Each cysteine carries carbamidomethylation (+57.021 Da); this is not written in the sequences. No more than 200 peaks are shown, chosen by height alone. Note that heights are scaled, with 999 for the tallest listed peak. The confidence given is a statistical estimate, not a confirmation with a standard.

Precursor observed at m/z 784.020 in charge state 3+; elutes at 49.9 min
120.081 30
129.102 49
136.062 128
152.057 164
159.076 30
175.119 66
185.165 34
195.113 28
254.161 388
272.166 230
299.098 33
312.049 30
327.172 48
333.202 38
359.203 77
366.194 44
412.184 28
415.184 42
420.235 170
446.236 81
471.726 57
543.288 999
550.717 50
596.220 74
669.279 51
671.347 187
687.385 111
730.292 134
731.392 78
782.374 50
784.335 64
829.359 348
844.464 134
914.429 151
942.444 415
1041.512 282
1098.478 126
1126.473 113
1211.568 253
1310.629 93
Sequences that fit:
#1 RPPS[Phospho]PDVIVLS[Phospho]DNEQPSSPR (confidence 0.99)
PTMs: phosphorylation on S4 and phosphorylation on S11
Formula: C93H154N28O39P2
Monoisotopic mass: 2349.0403 Da
Matched intensity: 76%
Bonds covered: 11 of 19
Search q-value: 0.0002
Source protein: Transcriptional repressor p66-alpha (GATAD2A, Q86YP4)
Organism: Homo sapiens
Order taken from the database: R1-P2, P3-D6, L10-D12, N13-E14, S18-P19
Fragment annotation: y1 (175.119), int(PP) (195.113), b2 (254.161), y6-18(2+) (327.172), b3-18 (333.202), y3 (359.203), b7-98(2+) (366.194), b7(2+) (415.184), b4-98 (420.235), y4 (446.236), b8(2+) (471.726), y5 (543.288), y6 (671.347), b6 (730.292), y7-18 (782.374), b7 (829.359), b8-98 (844.464), y8 (914.429), b8 (942.444), b9 (1041.512), y10-98 (1098.478), y11-98 (1211.568), y12-98 (1310.629)

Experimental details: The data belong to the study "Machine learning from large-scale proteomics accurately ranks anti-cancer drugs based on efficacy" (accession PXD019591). organism=Homo sapiens. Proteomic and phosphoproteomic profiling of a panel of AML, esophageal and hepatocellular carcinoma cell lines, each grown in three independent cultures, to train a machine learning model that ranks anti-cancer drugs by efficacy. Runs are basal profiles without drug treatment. Protein digestion was performed with trypsin. MS instrument: Q Exactive Plus.